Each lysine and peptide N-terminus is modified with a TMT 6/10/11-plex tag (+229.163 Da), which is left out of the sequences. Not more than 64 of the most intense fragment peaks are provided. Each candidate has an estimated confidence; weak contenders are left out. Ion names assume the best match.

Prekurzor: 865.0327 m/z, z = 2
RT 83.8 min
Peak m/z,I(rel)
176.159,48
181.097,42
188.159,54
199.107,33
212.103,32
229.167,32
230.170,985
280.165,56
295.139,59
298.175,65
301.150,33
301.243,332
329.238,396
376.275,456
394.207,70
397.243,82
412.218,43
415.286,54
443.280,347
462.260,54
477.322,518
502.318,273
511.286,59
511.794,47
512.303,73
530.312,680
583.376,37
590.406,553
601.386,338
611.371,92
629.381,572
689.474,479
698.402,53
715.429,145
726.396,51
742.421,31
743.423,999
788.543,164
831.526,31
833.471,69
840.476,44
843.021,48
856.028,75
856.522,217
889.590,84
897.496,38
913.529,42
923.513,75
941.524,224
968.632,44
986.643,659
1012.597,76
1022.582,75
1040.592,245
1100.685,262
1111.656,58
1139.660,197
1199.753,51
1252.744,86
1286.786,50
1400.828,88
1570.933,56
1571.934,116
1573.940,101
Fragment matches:
m/z 376.275: y1
m/z 477.322: y2
m/z 590.406: y3
m/z 689.474: y4
m/z 788.543: y5
m/z 889.590: y6
m/z 986.643: y7
m/z 1100.685: y8
m/z 1199.753: y9
m/z 1286.786: y10
m/z 1400.828: y11
m/z 329.238: b1
m/z 443.280: b2
m/z 530.312: b3
m/z 629.381: b4
m/z 743.423: b5
m/z 840.476: b6
m/z 941.524: b7
m/z 1040.592: b8
m/z 1139.660: b9
m/z 1252.744: b10
m/z 968.632: y7-H2O
m/z 512.303: b3-H2O
m/z 611.371: b4-H2O
m/z 726.396: b5-NH3
m/z 923.513: b7-H2O
m/z 1022.582: b8-H2O
m/z 301.243: a1
m/z 415.286: a2
m/z 502.318: a3
m/z 601.386: a4
m/z 715.429: a5
m/z 913.529: a7
m/z 1012.597: a8
m/z 856.028: parent-H2O++
m/z 856.522: parent-NH3++
m/z 181.097: int PT-H2O
m/z 199.107: int PT
m/z 212.103: int NP
m/z 280.165: int PTV-H2O
m/z 298.175: int PTV
m/z 301.150: int NSV
m/z 397.243: int PTVV
m/z 412.218: int VNPT
m/z 230.170: intact tag
Best candidate: VNSVNPTVVLTK (very strong, 99%)
Theoretical neutral mass: 1728.0551 Da | Precursor error: -2.5 ppm | Species: Drosophila melanogaster | Precursor neutral mass: 1728.051 Da | Order taken from the database: none

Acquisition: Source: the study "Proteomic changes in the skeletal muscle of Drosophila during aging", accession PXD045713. Sampled organism(s): Drosophila melanogaster. Experimental condition: run type: fraction series; strain: w1118; material: thorax (skeletal muscle), male; mixed conditions: age 1 week and 8 weeks; fraction: 4. Enzyme used for proteolysis: trypsin. The fragmentation method was HCD, and the measurements were made on Orbitrap Fusion.